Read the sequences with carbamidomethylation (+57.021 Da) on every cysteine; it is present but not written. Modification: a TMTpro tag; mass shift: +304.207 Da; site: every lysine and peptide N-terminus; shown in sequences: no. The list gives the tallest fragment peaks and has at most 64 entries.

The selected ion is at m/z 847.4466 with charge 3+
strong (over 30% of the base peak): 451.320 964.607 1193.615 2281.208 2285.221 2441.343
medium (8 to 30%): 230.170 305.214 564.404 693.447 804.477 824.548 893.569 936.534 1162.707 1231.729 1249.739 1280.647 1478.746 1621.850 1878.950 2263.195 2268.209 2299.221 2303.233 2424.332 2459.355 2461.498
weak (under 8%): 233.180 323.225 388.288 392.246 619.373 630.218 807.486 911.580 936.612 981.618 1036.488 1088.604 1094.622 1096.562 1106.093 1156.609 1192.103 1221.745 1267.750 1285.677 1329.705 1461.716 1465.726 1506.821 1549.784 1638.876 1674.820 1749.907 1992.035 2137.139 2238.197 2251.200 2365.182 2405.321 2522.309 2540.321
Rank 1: SKS[Phospho]APTSPCDQELK
Probability correct: 95%
Modifications: phosphorylation on S3
Molecular formula: C87[13C]21H182N21[15N]6O37PS
Monoisotopic mass: 2539.3175 Da
Precursor error: +0.2 ppm
Bond coverage: 11 of 13
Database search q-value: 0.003
Protein match: Protein kinase C epsilon type (Prkce, P09216)
Species: Rattus norvegicus
Observed mass: 2539.318 Da
Order taken from the database: P5-T6, D10-Q11
Annotation: 305.214 = intact tag | 392.246 = b1 | 451.320 = y1 | 564.404 = y2 | 630.218 = PCDQE internal | 693.447 = y3 | 804.477 = y4-NH3 | 824.548 = b2 | 893.569 = b3-H3PO4 | 936.534 = y5 | 964.607 = b4-H3PO4 | 1096.562 = y6 | 1162.707 = b6-H3PO4 | 1193.615 = y7 | 1249.739 = b7-H3PO4 | 1280.647 = y8 | 1329.705 = b7-H2O | 1461.716 = y10-NH3 | 1478.746 = y10 | 1506.821 = b9-H3PO4 | 1549.784 = y11 | 1621.850 = b10-H3PO4 | 1749.907 = b11-H3PO4 | 1878.950 = b12-H3PO4 | 1992.035 = b13-H3PO4 | 2540.321 = parent

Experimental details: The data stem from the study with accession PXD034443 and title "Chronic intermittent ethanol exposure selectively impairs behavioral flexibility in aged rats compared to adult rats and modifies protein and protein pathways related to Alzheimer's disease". The sample is from Rattus norvegicus. Sample conditions: material: hippocampus; time: young adult (8 weeks old at start); tmt mix: ethanol gavage and water gavage rats; fraction: 21. Digestion enzyme: trypsin. Tandem mass spectra were obtained on Q Exactive HF.